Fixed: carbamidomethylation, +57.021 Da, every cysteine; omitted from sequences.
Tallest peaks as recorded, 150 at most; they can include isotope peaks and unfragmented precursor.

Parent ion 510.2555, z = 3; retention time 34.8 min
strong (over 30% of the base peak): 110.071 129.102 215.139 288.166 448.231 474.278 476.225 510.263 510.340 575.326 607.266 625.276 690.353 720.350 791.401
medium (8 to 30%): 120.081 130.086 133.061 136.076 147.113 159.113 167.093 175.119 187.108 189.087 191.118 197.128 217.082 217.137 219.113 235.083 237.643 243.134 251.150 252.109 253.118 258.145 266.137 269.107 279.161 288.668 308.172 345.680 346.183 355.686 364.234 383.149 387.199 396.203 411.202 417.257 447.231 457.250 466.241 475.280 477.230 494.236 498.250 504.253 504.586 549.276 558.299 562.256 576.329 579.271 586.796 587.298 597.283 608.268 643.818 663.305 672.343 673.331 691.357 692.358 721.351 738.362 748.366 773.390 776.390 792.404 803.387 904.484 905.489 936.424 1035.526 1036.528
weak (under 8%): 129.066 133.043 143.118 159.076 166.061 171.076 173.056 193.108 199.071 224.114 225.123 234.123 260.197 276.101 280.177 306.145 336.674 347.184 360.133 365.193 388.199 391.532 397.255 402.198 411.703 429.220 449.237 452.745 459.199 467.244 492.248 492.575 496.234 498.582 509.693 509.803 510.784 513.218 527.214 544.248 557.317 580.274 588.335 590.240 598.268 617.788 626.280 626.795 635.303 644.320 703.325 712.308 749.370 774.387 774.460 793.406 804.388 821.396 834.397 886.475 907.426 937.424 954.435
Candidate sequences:
  ELNHMLTDTGNRK, almost certain
Mods: none
Chemical formula: C62H105N21O22S
Precursor error: -1.1 ppm
Matched intensity: 66%
Bond coverage: 11 of 12
Organism: Bos taurus
Precursor neutral mass: 1527.745 Da
Order not fixed by the main ion series: N11-R12
Interpreted peaks:
- imm(H), 110.071
- y1-H2O, 129.102
- y1-NH3, 130.086
- y1, 147.113
- int. TG, 159.076
- int. TD-CO, 189.087
- int. TD-H2O, 199.071
- a2, 215.139
- int. TD, 217.082
- int. NH-CO, 224.114
- b2-H2O, 225.123
- y4++, 237.643
- b2, 243.134
- int. NH, 252.109
- int. HM, 269.107
- y5-H2O++, 279.161
- y5++, 288.166
- y5++ iso1, 288.668
- y6-H2O++, 336.674
- y6++, 345.680
- int. LNH, 365.193
- int. NHM, 383.149
- y7-H2O++, 387.199
- y10+++, 391.532
- y7++, 396.203
- b7-H2O++, 411.202
- b7-H2O++ iso1, 411.703
- y3, 417.257
- int. TGNR, 429.220
- y8++, 452.745
- y4-NH3, 457.250
- a4, 466.241
- y12+++, 467.244
- y4, 474.278
- y4 iso1, 475.280
- b4-H2O, 476.225
- b4-H2O iso1, 477.230
- b4, 494.236
- int. LNHM, 496.234
- precursor-H2O+++, 504.253
- precursor-H2O+++ iso1, 504.586
- y5-H2O, 557.317
- y5-NH3, 558.299
- y5, 575.326
- y5 iso1, 576.329
- y10++, 586.796
- y10++ iso1, 587.298
- a5, 597.283
- b5-H2O, 607.266
- b5-H2O iso1, 608.268
- b5, 625.276
- b5 iso1, 626.280
- y11-NH3++, 635.303
- y11++, 643.818
- y11++ iso1, 644.320
- y6-H2O, 672.343
- y6-NH3, 673.331
- y6, 690.353
- y6 iso1, 691.357
- y6 iso2, 692.358
- b6-H2O, 720.350
- b6-H2O iso1, 721.351
- b6, 738.362
- y7-H2O, 773.390
- y7-H2O iso1, 774.387
- y7, 791.401
- y7 iso1, 792.404
- y7 iso2, 793.406
- b7-H2O, 821.396
- y8-H2O, 886.475
- y8, 904.484
- y8 iso1, 905.489
- b8-H2O, 936.424
- b8-H2O iso1, 937.424
- b8, 954.435
- y9, 1035.526
- y9 iso1, 1036.528

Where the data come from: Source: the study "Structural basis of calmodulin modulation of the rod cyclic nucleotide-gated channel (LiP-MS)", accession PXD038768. The sample analysed here came from Bos taurus. Conditions of this sample: material: rod outer segment membranes. enzyme=trypsin. Instrument: Orbitrap Exploris 480; fragmentation: HCD.